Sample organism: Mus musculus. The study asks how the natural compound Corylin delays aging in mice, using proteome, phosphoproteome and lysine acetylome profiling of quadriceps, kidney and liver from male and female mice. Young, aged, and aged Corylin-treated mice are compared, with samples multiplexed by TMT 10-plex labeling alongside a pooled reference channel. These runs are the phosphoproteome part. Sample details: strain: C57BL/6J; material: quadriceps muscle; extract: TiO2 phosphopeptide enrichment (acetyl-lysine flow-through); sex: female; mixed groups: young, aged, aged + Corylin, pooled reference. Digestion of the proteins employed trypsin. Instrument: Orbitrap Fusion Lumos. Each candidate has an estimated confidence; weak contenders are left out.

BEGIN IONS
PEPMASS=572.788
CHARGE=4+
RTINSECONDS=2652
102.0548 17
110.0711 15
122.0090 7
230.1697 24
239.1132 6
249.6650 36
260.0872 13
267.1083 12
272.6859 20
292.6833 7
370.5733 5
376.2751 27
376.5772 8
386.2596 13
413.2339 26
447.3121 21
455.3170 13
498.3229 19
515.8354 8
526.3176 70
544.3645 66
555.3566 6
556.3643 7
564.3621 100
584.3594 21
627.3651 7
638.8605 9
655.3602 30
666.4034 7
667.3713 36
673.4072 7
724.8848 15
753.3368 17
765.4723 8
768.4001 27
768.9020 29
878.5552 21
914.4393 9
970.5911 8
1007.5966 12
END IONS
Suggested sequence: (tmt)-GGS(ph)LESDGC(mmts)PK(tmt)EPAK(tmt)
Probability: 99%
Modifications: a TMT 6/10/11-plex tag on the N-terminus, phosphorylation on S3, methylthio (MMTS) blocking on C9, a TMT 6/10/11-plex tag on K11 and a TMT 6/10/11-plex tag on K15
Calculated monoisotopic mass: 2287.1198 Da
Matched intensity: 77%
Bond coverage: 10 of 14
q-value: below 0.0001
Species: Mus musculus
Measured neutral mass: 2287.123 Da
Order not shown by the fragments: G1-E5
Fragment assignments: {"376.2751": "y1", "447.3121": "y2", "544.3645": "y3", "272.6859": "y3^2", "673.4072": "y4", "515.8354": "y5^2", "564.3621": "y6^2", "376.5772": "y6^3", "638.8605": "y7^2", "667.3713": "y8^2", "724.8848": "y9^2", "768.4001": "y10^2", "753.3368": "b5", "555.3566": "y6-H2O^2", "413.2339": "b3-H3PO4", "526.3176": "b4-H3PO4", "655.3602": "b5-H3PO4", "914.4393": "b8-H3PO4", "260.0872": "int(SDG)", "455.3170": "int(PK(tmt))", "584.3594": "int(PK(tmt)E)", "102.0548": "imm(E)", "230.1697": "tag ion", "768.9020": "y10^2 13C"}